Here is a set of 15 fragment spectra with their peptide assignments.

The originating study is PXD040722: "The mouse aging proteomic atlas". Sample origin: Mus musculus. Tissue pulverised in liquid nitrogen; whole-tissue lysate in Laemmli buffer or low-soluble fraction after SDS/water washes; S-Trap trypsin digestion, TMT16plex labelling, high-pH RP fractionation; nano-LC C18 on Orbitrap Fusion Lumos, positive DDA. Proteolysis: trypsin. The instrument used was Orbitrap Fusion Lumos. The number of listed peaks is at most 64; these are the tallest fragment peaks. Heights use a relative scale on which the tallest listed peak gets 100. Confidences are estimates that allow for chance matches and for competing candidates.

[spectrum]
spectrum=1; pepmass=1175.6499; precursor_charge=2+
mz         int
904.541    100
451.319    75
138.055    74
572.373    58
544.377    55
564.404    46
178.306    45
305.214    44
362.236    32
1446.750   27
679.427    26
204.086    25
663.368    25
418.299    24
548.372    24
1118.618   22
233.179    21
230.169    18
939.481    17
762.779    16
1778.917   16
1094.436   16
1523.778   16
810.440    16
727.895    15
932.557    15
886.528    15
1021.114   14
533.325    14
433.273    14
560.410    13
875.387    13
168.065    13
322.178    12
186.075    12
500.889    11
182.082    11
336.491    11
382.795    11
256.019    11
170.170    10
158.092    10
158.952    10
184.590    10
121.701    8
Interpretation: (+304.21)-GPLPSGFSAVNDPQDIK(+304.21) 90%
Bonds covered: 7 of 16; Protein's organism: Mus musculus; Residues whose order the peaks leave open: P2-L3, P4-A9, V10-D12, P13-Q14
Interpreted peaks:
| m/z | ion |
|---|---|
| 451.319 | y1 +K(+304.21) |
| 564.404 | y2 +I |
| 679.427 | y3 +D |
| 904.541 | y5 +PQ |
| 1778.917 | y14 |
| 362.236 | b1 +(+304.21)-G |
| 572.373 | b3 +PL |
| 1118.618 | b9 |
| 1446.750 | b12 +VND |
| 886.528 | y5-H2O |
| 544.377 | a3 |
| 305.214 | whole tag |

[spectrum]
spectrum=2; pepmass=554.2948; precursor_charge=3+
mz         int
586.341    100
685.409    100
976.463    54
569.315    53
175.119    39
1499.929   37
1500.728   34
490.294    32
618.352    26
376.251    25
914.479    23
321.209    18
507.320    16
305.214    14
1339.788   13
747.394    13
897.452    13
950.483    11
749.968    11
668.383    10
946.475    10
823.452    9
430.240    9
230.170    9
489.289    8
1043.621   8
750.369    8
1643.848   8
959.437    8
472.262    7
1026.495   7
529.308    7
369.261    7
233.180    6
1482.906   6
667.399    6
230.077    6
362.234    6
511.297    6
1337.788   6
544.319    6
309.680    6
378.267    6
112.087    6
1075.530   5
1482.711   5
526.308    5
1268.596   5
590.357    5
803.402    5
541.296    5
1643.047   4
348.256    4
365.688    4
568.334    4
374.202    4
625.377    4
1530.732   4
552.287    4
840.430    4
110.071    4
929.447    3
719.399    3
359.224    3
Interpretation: (+304.21)-ANQEGGDVPGTRR 99%
Bonds covered: 8 of 12; Protein's organism: Mus musculus; Residues whose order the peaks leave open: G5-D7, G10-R12
Interpreted peaks:
| m/z | ion |
|---|---|
| 175.119 | y1 +R |
| 489.289 | y4 +GTR |
| 586.341 | y5 +P |
| 685.409 | y6 +V |
| 914.479 | y9 +GGD |
| 376.251 | b1 +(+304.21)-A |
| 490.294 | b2 +N |
| 618.352 | b3 +Q |
| 747.394 | b4 +E |
| 976.463 | b7 +GGD |
| 1075.530 | b8 +V |
| 472.262 | y4-NH3 |
| 568.334 | y5-H2O |
| 569.315 | y5-NH3 |
| 667.399 | y6-H2O |
| 668.383 | y6-NH3 |
| 840.430 | y8-NH3 |
| 897.452 | y9-NH3 |
| 1026.495 | y10-NH3 |
| 1268.596 | y12-NH3 |
| 959.437 | b7-NH3 |
| 348.256 | a1 |
| 590.357 | a3 |
| 719.399 | a4 |
| 230.077 | int GGD |
| 112.087 | imm. R-NH3 |
| 305.214 | whole tag |

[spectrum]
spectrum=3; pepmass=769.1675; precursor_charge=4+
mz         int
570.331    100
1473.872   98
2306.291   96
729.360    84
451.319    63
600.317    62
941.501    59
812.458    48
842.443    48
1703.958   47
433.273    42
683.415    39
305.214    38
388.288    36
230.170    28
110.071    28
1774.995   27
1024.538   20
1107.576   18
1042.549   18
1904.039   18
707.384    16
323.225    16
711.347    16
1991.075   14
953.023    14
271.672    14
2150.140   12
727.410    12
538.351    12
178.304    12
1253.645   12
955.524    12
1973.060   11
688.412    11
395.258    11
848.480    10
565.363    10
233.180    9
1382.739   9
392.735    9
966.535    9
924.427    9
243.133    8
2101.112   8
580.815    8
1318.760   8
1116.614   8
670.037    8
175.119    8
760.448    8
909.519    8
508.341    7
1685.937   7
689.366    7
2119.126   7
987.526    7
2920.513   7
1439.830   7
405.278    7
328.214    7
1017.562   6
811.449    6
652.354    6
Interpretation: [+304.2071]-QHLEETTQK[+304.2071]AESQLLEC[+45.9877]K[+304.2071] 90%
Protein's organism: Mus musculus
Interpreted peaks:
| m/z | ion |
|---|---|
| 451.319 | y1 +K[+304.2071] |
| 600.317 | y2 +C[+45.9877] |
| 729.360 | y3 +E |
| 842.443 | y4 +L |
| 955.524 | y5 +L |
| 433.273 | b1 +[+304.2071]-Q |
| 570.331 | b2 +H |
| 683.415 | b3 +L |
| 812.458 | b4 +E |
| 941.501 | b5 +E |
| 1042.549 | b6 +T |
| 1703.958 | b9 +TQK[+304.2071] |
| 1774.995 | b10 +A |
| 1904.039 | b11 +E |
| 1991.075 | b12 +S |
| 2119.126 | b13 +Q |
| 1116.614 | b14²⁺ +L |
| 711.347 | y3-H2O |
| 1024.538 | b6-H2O |
| 1253.645 | b8-H2O |
| 1685.937 | b9-H2O |
| 1973.060 | b12-H2O |
| 987.526 | b12-NH3²⁺ |
| 2101.112 | b13-H2O |
| 405.278 | a1 |
| 243.133 | int LE |
| 110.071 | imm. H |
| 305.214 | whole tag |

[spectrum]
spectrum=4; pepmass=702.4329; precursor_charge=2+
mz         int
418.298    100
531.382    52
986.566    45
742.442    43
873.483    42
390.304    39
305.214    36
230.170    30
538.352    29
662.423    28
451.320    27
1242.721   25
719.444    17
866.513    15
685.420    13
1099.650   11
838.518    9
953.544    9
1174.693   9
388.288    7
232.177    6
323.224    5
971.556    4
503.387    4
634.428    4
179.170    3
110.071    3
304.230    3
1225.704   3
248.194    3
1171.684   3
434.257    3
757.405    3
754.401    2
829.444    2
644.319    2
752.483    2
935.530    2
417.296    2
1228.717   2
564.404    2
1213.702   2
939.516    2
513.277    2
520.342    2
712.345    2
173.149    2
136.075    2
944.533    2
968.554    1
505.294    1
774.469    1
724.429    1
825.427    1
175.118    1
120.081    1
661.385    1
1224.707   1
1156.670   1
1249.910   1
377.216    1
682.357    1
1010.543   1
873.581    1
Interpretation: (+304.21)-IIMGFSK(+304.21) 99%
Bonds covered: 6 of 6; Protein's organism: Mus musculus; Residues whose order the peaks leave open: none
Interpreted peaks:
| m/z | ion |
|---|---|
| 451.320 | y1 +K(+304.21) |
| 538.352 | y2 +S |
| 685.420 | y3 +F |
| 742.442 | y4 +G |
| 873.483 | y5 +M |
| 986.566 | y6 +I |
| 418.298 | b1 +(+304.21)-I |
| 531.382 | b2 +I |
| 662.423 | b3 +M |
| 719.444 | b4 +G |
| 866.513 | b5 +F |
| 953.544 | b6 +S |
| 520.342 | y2-H2O |
| 724.429 | y4-H2O |
| 968.554 | y6-H2O |
| 935.530 | b6-H2O |
| 390.304 | a1 |
| 503.387 | a2 |
| 634.428 | a3 |
| 838.518 | a5 |
| 120.081 | imm. F |
| 305.214 | whole tag |

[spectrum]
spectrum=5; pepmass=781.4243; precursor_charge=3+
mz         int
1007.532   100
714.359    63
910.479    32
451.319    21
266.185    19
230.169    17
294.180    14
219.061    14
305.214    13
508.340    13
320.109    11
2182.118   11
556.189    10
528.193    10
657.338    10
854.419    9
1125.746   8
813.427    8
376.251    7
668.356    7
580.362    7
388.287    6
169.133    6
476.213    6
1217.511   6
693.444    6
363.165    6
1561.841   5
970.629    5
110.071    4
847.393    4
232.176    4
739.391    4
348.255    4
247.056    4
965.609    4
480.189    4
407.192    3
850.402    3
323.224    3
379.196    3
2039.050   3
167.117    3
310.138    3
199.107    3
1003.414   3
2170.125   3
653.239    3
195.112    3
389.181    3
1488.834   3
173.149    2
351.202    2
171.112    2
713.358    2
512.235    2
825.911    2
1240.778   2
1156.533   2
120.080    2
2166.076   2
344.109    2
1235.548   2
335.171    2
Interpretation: [+304.2071]-AEYADC[+45.9877]VDK[+304.2071]LEK[+304.2071] 90%
Protein's organism: Mus musculus
Interpreted peaks:
| m/z | ion |
|---|---|
| 451.319 | y1 +K[+304.2071] |
| 580.362 | y2 +E |
| 693.444 | y3 +L |
| 1125.746 | y4 +K[+304.2071] |
| 1240.778 | y5 +D |
| 1488.834 | y7 +C[+45.9877]V |
| 376.251 | b1 +[+304.2071]-A |
| 668.356 | b3 +EY |
| 739.391 | b4 +A |
| 854.419 | b5 +D |
| 1003.414 | b6 +C[+45.9877] |
| 1217.511 | b8 +VD |
| 910.479 | y10-H2O²⁺ |
| 348.255 | a1 |
| 305.214 | whole tag |

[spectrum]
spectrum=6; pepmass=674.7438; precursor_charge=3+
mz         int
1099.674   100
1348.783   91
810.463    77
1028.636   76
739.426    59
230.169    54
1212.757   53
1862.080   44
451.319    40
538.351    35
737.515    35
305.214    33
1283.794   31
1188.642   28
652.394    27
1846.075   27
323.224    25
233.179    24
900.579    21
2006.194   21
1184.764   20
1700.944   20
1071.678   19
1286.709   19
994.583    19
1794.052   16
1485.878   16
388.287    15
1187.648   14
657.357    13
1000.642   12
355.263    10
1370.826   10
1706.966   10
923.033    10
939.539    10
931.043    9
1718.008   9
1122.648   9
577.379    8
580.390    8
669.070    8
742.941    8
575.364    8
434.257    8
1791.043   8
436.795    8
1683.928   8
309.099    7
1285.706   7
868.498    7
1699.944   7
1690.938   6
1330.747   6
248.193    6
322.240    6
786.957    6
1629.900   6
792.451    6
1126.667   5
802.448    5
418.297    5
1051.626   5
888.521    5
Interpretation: (+304.21)-K(+304.21)YQAIASNSK(+304.21) 99%
Bonds covered: 9 of 9; Protein's organism: Mus musculus; Residues whose order the peaks leave open: none
Interpreted peaks:
| m/z | ion |
|---|---|
| 451.319 | y1 +K(+304.21) |
| 538.351 | y2 +S |
| 652.394 | y3 +N |
| 739.426 | y4 +S |
| 810.463 | y5 +A |
| 994.583 | y7 +AI |
| 1122.648 | y8 +Q |
| 1285.706 | y9 +Y |
| 737.515 | b1 +(+304.21)-K(+304.21) |
| 900.579 | b2 +Y |
| 1028.636 | b3 +Q |
| 1099.674 | b4 +A |
| 1212.757 | b5 +I |
| 1283.794 | b6 +A |
| 1370.826 | b7 +S |
| 742.941 | b8²⁺ +N |
| 792.451 | y5-H2O |
| 1000.642 | a3 |
| 1071.678 | a4 |
| 1184.764 | a5 |
| 669.070 | p-NH3³⁺ |
| 305.214 | whole tag |

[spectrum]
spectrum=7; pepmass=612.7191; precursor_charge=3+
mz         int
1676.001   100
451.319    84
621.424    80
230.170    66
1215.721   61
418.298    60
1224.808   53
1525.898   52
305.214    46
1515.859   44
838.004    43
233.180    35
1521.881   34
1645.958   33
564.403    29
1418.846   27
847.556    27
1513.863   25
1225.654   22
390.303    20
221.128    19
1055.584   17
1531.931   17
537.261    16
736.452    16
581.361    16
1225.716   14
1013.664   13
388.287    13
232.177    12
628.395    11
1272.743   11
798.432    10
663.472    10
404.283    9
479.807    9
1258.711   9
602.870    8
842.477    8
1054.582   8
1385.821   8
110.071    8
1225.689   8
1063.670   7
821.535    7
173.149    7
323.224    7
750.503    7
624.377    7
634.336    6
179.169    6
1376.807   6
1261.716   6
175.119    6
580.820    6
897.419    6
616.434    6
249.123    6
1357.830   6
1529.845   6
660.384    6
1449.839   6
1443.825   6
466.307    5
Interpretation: (+304.21)-IYK(+304.21)SDGIK(+304.21) 99%
Bonds covered: 7 of 7; Protein's organism: Mus musculus; Residues whose order the peaks leave open: none
Interpreted peaks:
| m/z | ion |
|---|---|
| 451.319 | y1 +K(+304.21) |
| 564.403 | y2 +I |
| 621.424 | y3 +G |
| 736.452 | y4 +D |
| 628.395 | y6²⁺ +K(+304.21)S |
| 1418.846 | y7 +Y |
| 418.298 | b1 +(+304.21)-I |
| 581.361 | b2 +Y |
| 1013.664 | b3 +K(+304.21) |
| 1215.721 | b5 +SD |
| 1272.743 | b6 +G |
| 1385.821 | b7 +I |
| 390.303 | a1 |
| 1357.830 | a7 |
| 798.432 | int YK(+304.21)SD |
| 305.214 | whole tag |

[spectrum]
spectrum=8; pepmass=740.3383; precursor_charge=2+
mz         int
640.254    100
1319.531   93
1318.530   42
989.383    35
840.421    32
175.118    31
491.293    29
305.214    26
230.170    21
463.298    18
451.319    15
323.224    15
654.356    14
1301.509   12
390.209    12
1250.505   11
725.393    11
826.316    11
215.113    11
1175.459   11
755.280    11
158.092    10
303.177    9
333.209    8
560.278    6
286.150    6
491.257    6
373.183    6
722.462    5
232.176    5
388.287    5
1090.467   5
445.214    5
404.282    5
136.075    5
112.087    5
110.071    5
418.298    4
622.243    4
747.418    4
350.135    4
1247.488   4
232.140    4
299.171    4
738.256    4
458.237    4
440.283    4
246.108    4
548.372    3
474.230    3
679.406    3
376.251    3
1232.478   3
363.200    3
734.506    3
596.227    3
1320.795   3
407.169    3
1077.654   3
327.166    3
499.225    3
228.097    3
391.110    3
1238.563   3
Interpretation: [+304.2071]-WYADC[+45.9877]TSAGR 90%
Protein's organism: Mus musculus
Interpreted peaks:
| m/z | ion |
|---|---|
| 175.118 | y1 +R |
| 232.140 | y2 +G |
| 303.177 | y3 +A |
| 390.209 | y4 +S |
| 491.257 | y5 +T |
| 640.254 | y6 +C[+45.9877] |
| 755.280 | y7 +D |
| 826.316 | y8 +A |
| 989.383 | y9 +Y |
| 491.293 | b1 +[+304.2071]-W |
| 654.356 | b2 +Y |
| 725.393 | b3 +A |
| 840.421 | b4 +D |
| 1090.467 | b6 +C[+45.9877]T |
| 158.092 | y1-NH3 |
| 215.113 | y2-NH3 |
| 286.150 | y3-NH3 |
| 373.183 | y4-NH3 |
| 474.230 | y5-NH3 |
| 622.243 | y6-H2O |
| 738.256 | y7-NH3 |
| 463.298 | a1 |
| 350.135 | int YAD |
| 112.087 | imm. R-NH3 |
| 136.075 | imm. Y |
| 305.214 | whole tag |

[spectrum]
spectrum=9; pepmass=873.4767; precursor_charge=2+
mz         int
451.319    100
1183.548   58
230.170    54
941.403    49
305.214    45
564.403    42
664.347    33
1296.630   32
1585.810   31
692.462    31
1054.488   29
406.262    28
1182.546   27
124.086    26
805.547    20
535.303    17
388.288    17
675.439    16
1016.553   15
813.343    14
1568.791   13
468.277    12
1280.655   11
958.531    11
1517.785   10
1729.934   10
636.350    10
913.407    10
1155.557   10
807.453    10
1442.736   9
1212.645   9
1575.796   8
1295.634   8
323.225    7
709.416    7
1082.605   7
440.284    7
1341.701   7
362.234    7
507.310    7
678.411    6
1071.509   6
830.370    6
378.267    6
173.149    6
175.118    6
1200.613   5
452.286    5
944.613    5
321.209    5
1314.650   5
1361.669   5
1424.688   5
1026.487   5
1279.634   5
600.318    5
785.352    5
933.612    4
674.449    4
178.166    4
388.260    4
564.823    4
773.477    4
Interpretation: [+304.2071]-TEEC[+45.9877]QLQLK[+304.2071] 90%
Protein's organism: Mus musculus
Interpreted peaks:
| m/z | ion |
|---|---|
| 451.319 | y1 +K[+304.2071] |
| 564.403 | y2 +L |
| 692.462 | y3 +Q |
| 805.547 | y4 +L |
| 933.612 | y5 +Q |
| 1082.605 | y6 +C[+45.9877] |
| 406.262 | b1 +[+304.2071]-T |
| 535.303 | b2 +E |
| 664.347 | b3 +E |
| 813.343 | b4 +C[+45.9877] |
| 941.403 | b5 +Q |
| 1054.488 | b6 +L |
| 1182.546 | b7 +Q |
| 1295.634 | b8 +L |
| 674.449 | y3-H2O |
| 675.439 | y3-NH3 |
| 378.267 | a1 |
| 507.310 | a2 |
| 636.350 | a3 |
| 785.352 | a4 |
| 913.407 | a5 |
| 1026.487 | a6 |
| 305.214 | whole tag |

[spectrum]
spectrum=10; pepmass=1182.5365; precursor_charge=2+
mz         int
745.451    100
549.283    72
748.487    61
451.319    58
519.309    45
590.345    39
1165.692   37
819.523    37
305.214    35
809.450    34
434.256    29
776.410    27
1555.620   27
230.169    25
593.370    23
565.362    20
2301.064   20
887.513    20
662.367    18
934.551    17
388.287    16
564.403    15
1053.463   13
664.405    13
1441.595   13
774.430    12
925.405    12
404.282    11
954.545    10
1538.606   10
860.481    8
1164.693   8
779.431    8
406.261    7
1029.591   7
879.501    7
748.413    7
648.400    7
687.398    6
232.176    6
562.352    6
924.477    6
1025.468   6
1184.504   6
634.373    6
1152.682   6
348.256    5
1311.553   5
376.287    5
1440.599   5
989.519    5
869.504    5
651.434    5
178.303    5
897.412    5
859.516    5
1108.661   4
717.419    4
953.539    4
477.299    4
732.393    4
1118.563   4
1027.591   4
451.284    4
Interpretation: [+304.2071]-EDLNC[+45.9877]QEEEDPM[+15.9949]NK[+304.2071] 90%
Protein's organism: Mus musculus
Interpreted peaks:
| m/z | ion |
|---|---|
| 451.319 | y1 +K[+304.2071] |
| 565.362 | y2 +N |
| 809.450 | y4 +PM[+15.9949] |
| 924.477 | y5 +D |
| 434.256 | b1 +[+304.2071]-E |
| 549.283 | b2 +D |
| 662.367 | b3 +L |
| 776.410 | b4 +N |
| 925.405 | b5 +C[+45.9877] |
| 1053.463 | b6 +Q |
| 1311.553 | b8 +EE |
| 1440.599 | b9 +E |
| 1555.620 | b10 +D |
| 648.400 | y3-CH4SO |
| 745.451 | y4-CH4SO |
| 860.481 | y5-CH4SO |
| 989.519 | y6-CH4SO |
| 1118.563 | y7-CH4SO |
| 1538.606 | b10-NH3 |
| 406.261 | a1 |
| 634.373 | a3 |
| 748.413 | a4 |
| 897.412 | a5 |
| 1025.468 | a6 |
| 305.214 | whole tag |

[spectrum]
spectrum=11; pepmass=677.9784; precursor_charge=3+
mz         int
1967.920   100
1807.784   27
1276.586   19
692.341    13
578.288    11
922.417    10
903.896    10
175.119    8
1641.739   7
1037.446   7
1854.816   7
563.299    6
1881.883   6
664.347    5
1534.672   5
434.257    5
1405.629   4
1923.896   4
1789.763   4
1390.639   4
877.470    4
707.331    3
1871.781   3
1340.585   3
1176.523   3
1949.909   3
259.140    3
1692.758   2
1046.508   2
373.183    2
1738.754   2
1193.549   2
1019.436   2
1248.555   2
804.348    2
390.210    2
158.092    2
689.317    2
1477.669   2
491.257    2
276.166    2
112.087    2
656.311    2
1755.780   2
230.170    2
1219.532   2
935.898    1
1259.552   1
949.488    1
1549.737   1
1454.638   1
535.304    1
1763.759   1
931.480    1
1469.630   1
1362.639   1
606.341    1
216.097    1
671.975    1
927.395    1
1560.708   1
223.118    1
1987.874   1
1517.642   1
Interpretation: (+304.21)-EEEM(+15.99)RDTNESTNTR 99%
Bonds covered: 12 of 13; Protein's organism: Mus musculus; Residues whose order the peaks leave open: T7-N8
Interpreted peaks:
| m/z | ion |
|---|---|
| 175.119 | y1 +R |
| 276.166 | y2 +T |
| 390.210 | y3 +N |
| 491.257 | y4 +T |
| 578.288 | y5 +S |
| 707.331 | y6 +E |
| 922.417 | y8 +TN |
| 1037.446 | y9 +D |
| 1193.549 | y10 +R |
| 1340.585 | y11 +M(+15.99) |
| 1469.630 | y12 +E |
| 434.257 | b1 +(+304.21)-E |
| 563.299 | b2 +E |
| 692.341 | b3 +E |
| 1454.638 | b9 |
| 158.092 | y1-NH3 |
| 259.140 | y2-NH3 |
| 373.183 | y3-NH3 |
| 689.317 | y6-H2O |
| 804.348 | y7-NH3 |
| 1019.436 | y9-H2O |
| 1176.523 | y10-NH3 |
| 1276.586 | y11-CH4SO |
| 1405.629 | y12-CH4SO |
| 1534.672 | y13-CH4SO |
| 931.480 | b5-CH4SO |
| 1046.508 | b6-CH4SO |
| 1390.639 | b9-CH4SO |
| 1477.669 | b10-CH4SO |
| 1692.758 | b12-CH4SO |
| 1738.754 | b12-H2O |
| 535.304 | a2 |
| 664.347 | a3 |
| 671.975 | p-H2O³⁺ |
| 112.087 | imm. R-NH3 |

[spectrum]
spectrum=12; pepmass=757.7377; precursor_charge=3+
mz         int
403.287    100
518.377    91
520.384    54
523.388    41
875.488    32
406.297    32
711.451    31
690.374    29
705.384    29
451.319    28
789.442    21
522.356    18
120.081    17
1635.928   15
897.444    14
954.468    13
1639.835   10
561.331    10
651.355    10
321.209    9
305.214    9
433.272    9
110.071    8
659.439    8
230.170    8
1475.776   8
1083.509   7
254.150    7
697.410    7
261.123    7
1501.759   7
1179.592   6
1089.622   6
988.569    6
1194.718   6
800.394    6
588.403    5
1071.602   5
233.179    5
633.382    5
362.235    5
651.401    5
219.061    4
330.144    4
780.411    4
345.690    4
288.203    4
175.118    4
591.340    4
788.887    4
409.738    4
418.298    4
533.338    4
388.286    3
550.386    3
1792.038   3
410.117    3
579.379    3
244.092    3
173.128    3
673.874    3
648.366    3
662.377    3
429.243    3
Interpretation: [+304.2071]-GAGTGGLGLTVEGPC[+45.9877]EAK[+304.2071] 90%
Interpreted peaks:
| m/z | ion |
|---|---|
| 451.319 | y1 +K[+304.2071] |
| 522.356 | y2 +A |
| 651.401 | y3 +E |
| 800.394 | y4 +C[+45.9877] |
| 897.444 | y5 +P |
| 954.468 | y6 +G |
| 1083.509 | y7 +E |
| 362.235 | b1 +[+304.2071]-G |
| 433.272 | b2 +A |
| 591.340 | b4 +GT |
| 648.366 | b5 +G |
| 705.384 | b6 +G |
| 875.488 | b8 +LG |
| 988.569 | b9 +L |
| 1089.622 | b10 +T |
| 633.382 | y3-H2O |
| 1071.602 | b10-H2O |
| 305.214 | whole tag |

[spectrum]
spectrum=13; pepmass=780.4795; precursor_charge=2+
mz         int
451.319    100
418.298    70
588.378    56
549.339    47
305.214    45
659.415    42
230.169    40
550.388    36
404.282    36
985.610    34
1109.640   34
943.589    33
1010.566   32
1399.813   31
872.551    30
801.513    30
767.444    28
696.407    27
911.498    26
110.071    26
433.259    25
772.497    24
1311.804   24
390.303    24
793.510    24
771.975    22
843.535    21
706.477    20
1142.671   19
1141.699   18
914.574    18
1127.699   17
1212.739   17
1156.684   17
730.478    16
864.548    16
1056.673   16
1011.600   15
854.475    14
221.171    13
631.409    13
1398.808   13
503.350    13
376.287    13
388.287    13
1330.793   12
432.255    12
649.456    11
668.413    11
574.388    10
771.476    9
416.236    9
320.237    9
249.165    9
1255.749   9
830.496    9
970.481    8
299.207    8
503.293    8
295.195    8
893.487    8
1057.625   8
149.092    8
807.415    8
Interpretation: (+304.21)-LMFASGVVK(+304.21) 99%
Bonds covered: 8 of 8; Protein's organism: Mus musculus; Residues whose order the peaks leave open: none
Interpreted peaks:
| m/z | ion |
|---|---|
| 451.319 | y1 +K(+304.21) |
| 550.388 | y2 +V |
| 649.456 | y3 +V |
| 706.477 | y4 +G |
| 793.510 | y5 +S |
| 864.548 | y6 +A |
| 418.298 | b1 +(+304.21)-L |
| 549.339 | b2 +M |
| 696.407 | b3 +F |
| 767.444 | b4 +A |
| 854.475 | b5 +S |
| 911.498 | b6 +G |
| 1010.566 | b7 +V |
| 1109.640 | b8 +V |
| 893.487 | b6-H2O |
| 390.303 | a1 |
| 668.413 | a3 |
| 771.476 | p-H2O²⁺ |
| 305.214 | whole tag |

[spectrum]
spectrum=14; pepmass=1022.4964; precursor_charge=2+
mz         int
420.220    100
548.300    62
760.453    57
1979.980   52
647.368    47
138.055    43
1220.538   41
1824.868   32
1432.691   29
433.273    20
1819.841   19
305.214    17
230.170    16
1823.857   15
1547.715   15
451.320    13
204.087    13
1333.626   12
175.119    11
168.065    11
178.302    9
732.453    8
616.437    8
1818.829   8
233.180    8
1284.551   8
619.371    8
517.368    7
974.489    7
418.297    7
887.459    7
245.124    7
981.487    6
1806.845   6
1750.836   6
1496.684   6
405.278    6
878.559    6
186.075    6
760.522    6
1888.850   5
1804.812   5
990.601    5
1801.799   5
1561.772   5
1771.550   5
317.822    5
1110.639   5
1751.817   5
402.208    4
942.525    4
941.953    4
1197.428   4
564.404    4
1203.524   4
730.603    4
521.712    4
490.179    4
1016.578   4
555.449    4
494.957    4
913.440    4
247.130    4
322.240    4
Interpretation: [+304.2071]-QDVLPC[+45.9877]SGVM[+15.9949]LDGTSR 90%
Protein's organism: Mus musculus
Interpreted peaks:
| m/z | ion |
|---|---|
| 175.119 | y1 +R |
| 420.220 | y4 +GTS |
| 1496.684 | y14 |
| 433.273 | b1 +[+304.2071]-Q |
| 548.300 | b2 +D |
| 647.368 | b3 +V |
| 760.453 | b4 +L |
| 245.124 | y2-NH3 |
| 402.208 | y4-H2O |
| 887.459 | y9-CH4SO |
| 974.489 | y10-CH4SO |
| 1220.538 | y12-CH4SO |
| 1333.626 | y13-CH4SO |
| 1432.691 | y14-CH4SO |
| 1547.715 | y15-CH4SO |
| 405.278 | a1 |
| 619.371 | a3 |
| 732.453 | a4 |
| 490.179 | int PC[+45.9877]SGV |
| 305.214 | whole tag |

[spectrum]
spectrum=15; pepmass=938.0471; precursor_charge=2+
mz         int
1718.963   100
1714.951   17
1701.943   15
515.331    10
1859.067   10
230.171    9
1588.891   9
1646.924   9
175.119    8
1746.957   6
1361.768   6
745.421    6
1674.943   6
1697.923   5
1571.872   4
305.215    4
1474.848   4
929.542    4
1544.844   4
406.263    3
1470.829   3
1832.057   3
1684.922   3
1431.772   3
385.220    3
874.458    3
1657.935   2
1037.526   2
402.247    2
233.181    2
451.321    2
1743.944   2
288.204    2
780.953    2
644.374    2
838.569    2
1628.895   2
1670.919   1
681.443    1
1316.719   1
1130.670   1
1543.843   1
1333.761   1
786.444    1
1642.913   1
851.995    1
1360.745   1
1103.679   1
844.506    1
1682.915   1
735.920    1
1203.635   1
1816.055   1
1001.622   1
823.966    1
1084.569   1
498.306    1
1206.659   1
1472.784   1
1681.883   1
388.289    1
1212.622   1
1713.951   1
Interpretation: (+304.21)-TK(+304.21)YETELNLR 99%
Bonds covered: 9 of 9; Residues whose order the peaks leave open: none
Interpreted peaks:
| m/z | ion |
|---|---|
| 175.119 | y1 +R |
| 288.204 | y2 +L |
| 402.247 | y3 +N |
| 515.331 | y4 +L |
| 644.374 | y5 +E |
| 745.421 | y6 +T |
| 874.458 | y7 +E |
| 1037.526 | y8 +Y |
| 406.263 | b1 +(+304.21)-T |
| 838.569 | b2 +K(+304.21) |
| 1001.622 | b3 +Y |
| 1130.670 | b4 +E |
| 385.220 | y3-NH3 |
| 498.306 | y4-NH3 |
| 305.215 | whole tag |